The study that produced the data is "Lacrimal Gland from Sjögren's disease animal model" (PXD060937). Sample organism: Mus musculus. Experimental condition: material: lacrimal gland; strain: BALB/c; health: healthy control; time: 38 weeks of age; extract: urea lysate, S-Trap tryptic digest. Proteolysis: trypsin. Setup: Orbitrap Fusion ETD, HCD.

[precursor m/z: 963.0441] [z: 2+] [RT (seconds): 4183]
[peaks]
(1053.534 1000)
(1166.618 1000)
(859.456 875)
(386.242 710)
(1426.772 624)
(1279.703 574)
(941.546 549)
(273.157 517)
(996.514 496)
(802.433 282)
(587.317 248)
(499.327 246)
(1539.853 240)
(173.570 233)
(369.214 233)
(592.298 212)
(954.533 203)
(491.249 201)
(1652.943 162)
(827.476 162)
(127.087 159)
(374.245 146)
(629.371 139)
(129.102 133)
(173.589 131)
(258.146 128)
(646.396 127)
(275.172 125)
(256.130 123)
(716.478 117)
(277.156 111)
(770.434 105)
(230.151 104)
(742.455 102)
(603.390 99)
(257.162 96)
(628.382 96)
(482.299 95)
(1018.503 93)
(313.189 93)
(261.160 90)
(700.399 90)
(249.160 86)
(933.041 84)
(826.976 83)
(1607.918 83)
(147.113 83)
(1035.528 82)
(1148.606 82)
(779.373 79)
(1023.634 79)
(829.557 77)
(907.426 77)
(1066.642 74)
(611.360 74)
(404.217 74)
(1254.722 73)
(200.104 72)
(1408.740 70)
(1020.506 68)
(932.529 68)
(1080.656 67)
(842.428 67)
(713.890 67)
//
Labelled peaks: y_1 +K = 147.113, y_2 +Q = 275.172, y_3 +E = 404.217, y_4 +S = 491.249, y_5 +T = 592.298, y_7 +PL = 802.433, y_8 +G = 859.456, y_9 +H = 996.514, y_10 +G = 1053.534, y_11 +L = 1166.618, y_12 +I = 1279.703, y_13 +F = 1426.772, y_13++ = 713.890, y_14 +L = 1539.853, y_14++ = 770.434, y_15 +L = 1652.943, y_15++ = 826.976, b_2 +TK[Carbamyl] = 273.157, b_3 +L = 386.242, b_4 +L = 499.327, b_5 +F = 646.396, b_9 = 1066.642, y_1-H2O = 129.102, y_2-H2O = 257.162, y_2-NH3 = 258.146, y_8-NH3 = 842.428, y_10-H2O = 1035.528, y_11-H2O = 1148.606, b_2-NH3 = 256.130, b_3-NH3 = 369.214, b_4-NH3 = 482.299, b_5-H2O = 628.382, b_5-NH3 = 629.371, b_6-NH3 = 742.455, p-NH3++ = 954.533, LF internal = 261.160, LLF internal = 374.245, y_15++ M+1 = 827.476
Likeliest peptide: TK[Carbamyl]LLFILGHGPLTSEQK
Certainty: moderate
Runners-up: [Carbamyl]-TKLLFILGHGPLTSEQK, very low
The fragments leave the site open.
Source protein: Odorant-binding protein 1a (Obp1a, Q9D3H2)
Precursor neutral mass: 1924.074 Da